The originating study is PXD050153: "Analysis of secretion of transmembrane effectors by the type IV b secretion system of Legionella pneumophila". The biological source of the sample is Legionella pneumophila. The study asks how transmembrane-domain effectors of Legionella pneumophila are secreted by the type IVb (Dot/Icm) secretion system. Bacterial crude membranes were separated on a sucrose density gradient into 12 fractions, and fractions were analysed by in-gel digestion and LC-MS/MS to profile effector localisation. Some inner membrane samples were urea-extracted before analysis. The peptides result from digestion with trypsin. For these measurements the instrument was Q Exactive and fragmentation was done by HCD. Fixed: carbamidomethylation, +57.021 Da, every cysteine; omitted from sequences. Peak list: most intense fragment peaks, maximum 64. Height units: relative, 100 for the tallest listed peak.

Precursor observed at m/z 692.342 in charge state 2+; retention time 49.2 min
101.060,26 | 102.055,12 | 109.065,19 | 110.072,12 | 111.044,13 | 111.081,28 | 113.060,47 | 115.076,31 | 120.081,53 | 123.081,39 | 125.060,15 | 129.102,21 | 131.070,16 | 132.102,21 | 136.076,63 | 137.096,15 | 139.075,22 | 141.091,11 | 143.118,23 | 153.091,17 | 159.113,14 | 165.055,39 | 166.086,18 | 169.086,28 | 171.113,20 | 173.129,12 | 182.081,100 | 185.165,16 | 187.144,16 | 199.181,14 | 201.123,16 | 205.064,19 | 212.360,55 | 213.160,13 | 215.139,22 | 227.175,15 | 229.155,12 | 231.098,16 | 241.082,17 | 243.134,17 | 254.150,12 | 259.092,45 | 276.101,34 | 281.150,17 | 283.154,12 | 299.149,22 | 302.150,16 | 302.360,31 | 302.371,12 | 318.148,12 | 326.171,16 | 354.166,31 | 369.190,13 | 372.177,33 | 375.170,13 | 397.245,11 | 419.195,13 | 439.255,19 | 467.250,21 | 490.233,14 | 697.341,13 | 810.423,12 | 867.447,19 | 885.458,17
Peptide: EELLETLGM(+15.99)AVY [85%]; or anything else [15%]
Chemical formula: C61H98N12O22S
Theoretical neutral mass: 1382.6639 Da
Intensity explained: 34%
Cleavages seen: 5 of 11
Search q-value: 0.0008
Observed mass: 1382.669 Da
Cleavage: one end was not made by the enzyme
Peak identities: 102.055 a1; 136.076 immonium Y; 182.081 y1; 231.098 a2; 241.082 b2-18; 259.092 b2; 276.101 internal GM(+15.99)A; 281.150 y2; 318.148 internal LGM(+15.99); 354.166 b3-18; 372.177 b3; 375.170 internal GM(+15.99)AV; 419.195 internal TLGM(+15.99); 467.250 b4-18; 697.341 b6-18; 810.423 b7-18; 867.447 b8-18; 885.458 b8